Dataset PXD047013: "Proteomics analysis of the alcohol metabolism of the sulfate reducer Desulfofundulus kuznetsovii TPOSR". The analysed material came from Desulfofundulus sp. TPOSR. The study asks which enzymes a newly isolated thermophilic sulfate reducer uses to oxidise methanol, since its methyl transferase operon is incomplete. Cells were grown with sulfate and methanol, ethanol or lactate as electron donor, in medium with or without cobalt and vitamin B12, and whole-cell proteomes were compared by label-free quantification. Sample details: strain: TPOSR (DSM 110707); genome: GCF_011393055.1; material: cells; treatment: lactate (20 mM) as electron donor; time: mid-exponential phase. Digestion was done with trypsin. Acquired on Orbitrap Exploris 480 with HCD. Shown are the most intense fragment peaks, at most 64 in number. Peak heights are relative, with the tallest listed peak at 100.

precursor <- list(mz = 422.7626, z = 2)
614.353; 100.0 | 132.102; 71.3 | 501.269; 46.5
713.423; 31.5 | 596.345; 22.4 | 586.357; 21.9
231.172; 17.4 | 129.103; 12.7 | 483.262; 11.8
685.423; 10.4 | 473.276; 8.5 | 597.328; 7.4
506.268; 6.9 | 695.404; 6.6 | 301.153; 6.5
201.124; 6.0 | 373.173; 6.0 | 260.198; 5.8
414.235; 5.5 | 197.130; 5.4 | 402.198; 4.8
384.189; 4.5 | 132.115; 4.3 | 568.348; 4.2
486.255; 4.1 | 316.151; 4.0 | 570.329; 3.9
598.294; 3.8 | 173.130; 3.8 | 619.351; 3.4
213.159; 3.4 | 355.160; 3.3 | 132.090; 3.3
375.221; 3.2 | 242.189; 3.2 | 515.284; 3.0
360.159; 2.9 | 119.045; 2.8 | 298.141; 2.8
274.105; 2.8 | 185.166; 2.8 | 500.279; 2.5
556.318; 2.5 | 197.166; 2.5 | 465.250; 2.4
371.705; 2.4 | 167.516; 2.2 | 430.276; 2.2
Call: KGDTVLVL
Assignment confidence: 0.95
Modifications: none
Molecular formula: C38H69N9O12
Calculated mass: 843.5066 Da
Precursor mass error: +4.8 ppm
Observed mass: 843.511 Da
Order not fixed by the main ion series: K1-D3
Ions assigned:
b6 614.353
y1 132.102
b5 501.269
b7 713.423
b6-H2O 596.345
a6 586.357
y2 231.172
b5-H2O 483.262
a7 685.423
a5 473.276
b6-NH3 597.328
b3 301.153
int(TV) 201.124
int(GDTV) 373.173
b4 402.198
b4-H2O 384.189
int(DTV) 316.151
int(TV-CO) 173.130
y2-H2O 213.159
int(DTV-H2O) 298.141
int(GDT) 274.105